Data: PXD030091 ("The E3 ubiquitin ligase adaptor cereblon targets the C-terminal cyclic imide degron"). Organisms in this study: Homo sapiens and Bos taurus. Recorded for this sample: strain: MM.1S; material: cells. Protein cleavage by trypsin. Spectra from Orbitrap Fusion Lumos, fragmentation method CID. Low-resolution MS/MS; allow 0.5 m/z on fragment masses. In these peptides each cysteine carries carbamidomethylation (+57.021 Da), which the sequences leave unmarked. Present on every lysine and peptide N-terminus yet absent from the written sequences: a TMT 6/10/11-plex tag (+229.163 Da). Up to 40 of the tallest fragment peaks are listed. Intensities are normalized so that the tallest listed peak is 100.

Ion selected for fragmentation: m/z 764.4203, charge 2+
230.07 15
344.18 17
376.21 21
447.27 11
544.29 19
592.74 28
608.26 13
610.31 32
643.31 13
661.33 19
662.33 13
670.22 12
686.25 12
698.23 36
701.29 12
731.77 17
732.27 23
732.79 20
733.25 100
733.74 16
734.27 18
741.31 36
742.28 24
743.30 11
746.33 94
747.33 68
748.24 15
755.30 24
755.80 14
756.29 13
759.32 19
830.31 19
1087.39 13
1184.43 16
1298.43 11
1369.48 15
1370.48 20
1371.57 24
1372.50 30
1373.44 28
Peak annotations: {"741.31": "a6 or y6-H2O", "698.23": "b5", "592.74": "y10^2", "755.30": "precursor-H2O^2", "376.21": "y1", "830.31": "y7", "759.32": "y6", "544.29": "y9^2", "344.18": "b2", "1184.43": "y10", "1087.39": "y9", "670.22": "a5", "447.27": "y2"}
Assignment: GGPPCAPGGTAK
How sure: near certain, 99%
PTMs: only the fixed ones; Formula: C60[13C]8H112N16[15N]2O19S; Calculated monoisotopic mass: 1526.8281 Da; Error: -1.3 ppm; Share of listed intensity explained: 28%; Bond coverage: 6 of 11; Protein's organism: Homo sapiens; Order not fixed by the main ion series: G1-G2, P4-C5, P7-T10